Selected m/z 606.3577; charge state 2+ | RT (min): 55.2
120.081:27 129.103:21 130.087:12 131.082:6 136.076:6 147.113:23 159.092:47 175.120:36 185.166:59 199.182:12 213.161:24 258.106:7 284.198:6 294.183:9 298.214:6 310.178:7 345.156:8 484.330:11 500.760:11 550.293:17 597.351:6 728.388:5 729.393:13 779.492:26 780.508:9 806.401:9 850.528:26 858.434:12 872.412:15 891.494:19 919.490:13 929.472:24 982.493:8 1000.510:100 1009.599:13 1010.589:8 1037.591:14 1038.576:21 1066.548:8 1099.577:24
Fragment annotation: {"175.12": "y(1) +R", "484.33": "y(4) +PLV", "345.16": "b(3) +SAW", "728.39": "b(7)", "1037.59": "b(10) +PLV", "779.49": "y(7)-NH3", "850.53": "y(8)-NH3", "131.08": "a(2)", "1009.60": "a(10)", "597.35": "precursor-H2O 2+", "159.09": "immonium W"}
Proposed peptides:
#1 SAWAGVRPLVR | 0.65

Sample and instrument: The origin of the sample is Saccharomyces cerevisiae. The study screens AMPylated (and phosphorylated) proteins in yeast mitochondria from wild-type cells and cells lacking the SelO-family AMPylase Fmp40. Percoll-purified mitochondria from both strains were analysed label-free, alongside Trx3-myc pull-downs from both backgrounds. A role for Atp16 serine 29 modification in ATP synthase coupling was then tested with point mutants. Sample conditions: material: mitochondria; genotype: wild type; method: Orbitrap Exploris 480, DDA positive mode. Cleavage enzyme: trypsin. Fragmentation technique: HCD.